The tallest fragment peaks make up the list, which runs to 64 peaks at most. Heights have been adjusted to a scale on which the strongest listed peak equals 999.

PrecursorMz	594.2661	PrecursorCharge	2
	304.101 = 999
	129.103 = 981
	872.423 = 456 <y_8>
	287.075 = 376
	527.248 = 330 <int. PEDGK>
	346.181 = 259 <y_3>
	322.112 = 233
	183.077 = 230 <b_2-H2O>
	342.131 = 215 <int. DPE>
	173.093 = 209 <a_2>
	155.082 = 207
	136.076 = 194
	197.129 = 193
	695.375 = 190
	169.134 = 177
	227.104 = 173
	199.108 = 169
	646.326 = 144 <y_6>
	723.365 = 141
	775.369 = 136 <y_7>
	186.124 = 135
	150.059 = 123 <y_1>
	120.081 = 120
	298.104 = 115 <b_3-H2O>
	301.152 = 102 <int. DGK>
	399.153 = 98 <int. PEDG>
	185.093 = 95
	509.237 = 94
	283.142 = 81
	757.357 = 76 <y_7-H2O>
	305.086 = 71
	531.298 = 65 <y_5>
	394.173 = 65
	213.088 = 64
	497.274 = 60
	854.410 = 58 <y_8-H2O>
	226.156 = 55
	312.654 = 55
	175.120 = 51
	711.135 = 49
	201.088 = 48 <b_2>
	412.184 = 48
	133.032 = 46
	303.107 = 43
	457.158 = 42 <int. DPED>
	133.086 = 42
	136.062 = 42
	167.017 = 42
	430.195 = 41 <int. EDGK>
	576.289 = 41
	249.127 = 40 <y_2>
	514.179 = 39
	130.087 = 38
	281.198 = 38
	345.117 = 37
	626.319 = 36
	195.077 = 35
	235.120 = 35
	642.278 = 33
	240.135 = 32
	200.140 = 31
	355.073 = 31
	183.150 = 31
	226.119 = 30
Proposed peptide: EADPEDGKPVM
Match confidence: 99%
Theoretical neutral mass: 1186.5176 Da
Error: +0.0 ppm
Share of listed intensity explained: 33%
Bonds covered: 8 of 10
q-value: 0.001
Protein's organism: Homo sapiens
Neutral mass: 1186.518 Da

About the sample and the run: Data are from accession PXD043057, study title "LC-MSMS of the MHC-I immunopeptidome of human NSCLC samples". Taxon: Homo sapiens. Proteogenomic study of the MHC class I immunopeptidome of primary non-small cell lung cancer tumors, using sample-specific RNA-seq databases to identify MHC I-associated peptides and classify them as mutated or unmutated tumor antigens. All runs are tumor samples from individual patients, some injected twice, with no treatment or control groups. Sample conditions: material: lung tumor tissue; clinical group: non-small cell lung carcinoma; extract: MHC class I immunoprecipitation (W6/32), eluted peptides. Protease treatment was omitted before the peptides were measured. The peptides were measured on orbitrap.